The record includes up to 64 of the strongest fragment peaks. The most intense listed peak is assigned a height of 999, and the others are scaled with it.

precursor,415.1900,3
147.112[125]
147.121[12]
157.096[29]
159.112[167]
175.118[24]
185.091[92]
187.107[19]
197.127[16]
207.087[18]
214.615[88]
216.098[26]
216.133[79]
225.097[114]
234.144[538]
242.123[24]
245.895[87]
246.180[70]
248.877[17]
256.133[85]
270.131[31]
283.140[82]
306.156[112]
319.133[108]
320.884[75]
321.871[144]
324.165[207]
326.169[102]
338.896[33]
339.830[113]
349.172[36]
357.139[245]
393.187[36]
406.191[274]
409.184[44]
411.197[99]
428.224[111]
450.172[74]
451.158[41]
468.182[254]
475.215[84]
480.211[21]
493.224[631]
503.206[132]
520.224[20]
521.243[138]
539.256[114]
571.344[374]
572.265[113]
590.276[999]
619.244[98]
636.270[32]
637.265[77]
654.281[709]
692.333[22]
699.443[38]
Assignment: SVHSQDPSGDSK, secure
PTMs: none
Molecular formula: C49H78N16O22
Error: +0.4 ppm
From protein: Transcriptional regulator Kaiso (ZBTB33, Q86T24)
Organism: Homo sapiens
Order not fixed by the main ion series: S1-V2
Peak annotations: 147.112 -> y1, 234.144 -> y2, 349.172 -> y3, 406.191 -> y4, 493.224 -> y5, 590.276 -> y6, 187.107 -> b2, 324.165 -> b3, 411.197 -> b4, 539.256 -> b5, 270.131 -> b5^2, 654.281 -> b6, 216.133 -> y2-H2O, 475.215 -> y5-H2O, 572.265 -> y6-H2O, 520.224 -> y10-H2O^2, 306.156 -> b3-H2O, 393.187 -> b4-H2O, 521.243 -> b5-H2O, 636.270 -> b6-H2O, 319.133 -> b6-NH3^2, 159.112 -> a2, 409.184 -> precursor-H2O^3, 157.096 -> int(PS-CO), 185.091 -> int(PS), 207.087 -> int(HS-H2O), 216.098 -> int(SQ), 225.097 -> int(HS), 357.139 -> int(DPSG), 468.182 -> int(HSQD)

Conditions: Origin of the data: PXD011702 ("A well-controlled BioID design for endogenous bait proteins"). The sample is from Homo sapiens. Sample conditions: strain: HCT116; material: cells; treatment: doxorubicin and biotin; dose: doxorubicin 1 µM; biotin 50 µM; time: 24 h; medium: McCoy's 5A with dialyzed FBS; extract: streptavidin enrichment of biotinylated proteins. Digestion of the proteins employed trypsin. Instrument of acquisition: Q Exactive. Charge deconvolution was applied to those fragments whose charge was readable.